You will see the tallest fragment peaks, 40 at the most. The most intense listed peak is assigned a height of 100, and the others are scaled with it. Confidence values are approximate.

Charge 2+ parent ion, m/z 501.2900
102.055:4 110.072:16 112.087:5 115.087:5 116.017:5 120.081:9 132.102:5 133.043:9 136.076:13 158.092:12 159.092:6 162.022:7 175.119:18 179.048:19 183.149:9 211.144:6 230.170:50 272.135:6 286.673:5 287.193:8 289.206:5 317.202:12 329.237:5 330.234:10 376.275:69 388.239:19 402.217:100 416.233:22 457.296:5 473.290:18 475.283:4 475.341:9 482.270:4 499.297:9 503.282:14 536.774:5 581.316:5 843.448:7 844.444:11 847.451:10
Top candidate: (tmt)-SWPLGGR
Match confidence: strong, 95%
Mods: a TMT 6/10/11-plex tag on the N-terminus
Elemental formula: C43[13C]4H73N12[15N]O11
Monoisotopic mass: 1000.5657 Da
Precursor mass error: -0.3 ppm
Share of listed intensity explained: 26%
Cleavages seen: 3 of 6
Protein: Amyloid beta precursor like protein 1 (APLP1, A0A8P0SC03)
Position in protein: 369-375
Protein's organism: Canis lupus
Measured neutral mass: 1000.565 Da
Peak identities:
102.055 4 none
110.072 16 none
112.087 5 R-NH3 immonium
115.087 5 none
116.017 5 none
120.081 9 none
132.102 5 none
133.043 9 none
136.076 13 none
158.092 12 y1-NH3
159.092 6 W immonium
162.022 7 none
175.119 18 y1
179.048 19 none
183.149 9 none
211.144 6 none
230.170 50 intact tag
272.135 6 y3-NH3
286.673 5 none
287.193 8 none
289.206 5 a1
317.202 12 b1
329.237 5 none
330.234 10 none
376.275 69 none
388.239 19 none
402.217 100 none
416.233 22 none
457.296 5 none
473.290 18 none
475.283 4 a2
475.341 9 none
482.270 4 y5-NH3
499.297 9 y5
503.282 14 b2
536.774 5 none
581.316 5 none
843.448 7 none
844.444 11 none
847.451 10 none

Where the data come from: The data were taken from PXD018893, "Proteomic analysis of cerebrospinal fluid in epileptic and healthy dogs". The sample is from Canis lupus familiaris. Sample conditions: material: cerebrospinal fluid. The proteins had been digested by trypsin. Mass spectrometer used: Q Exactive Plus.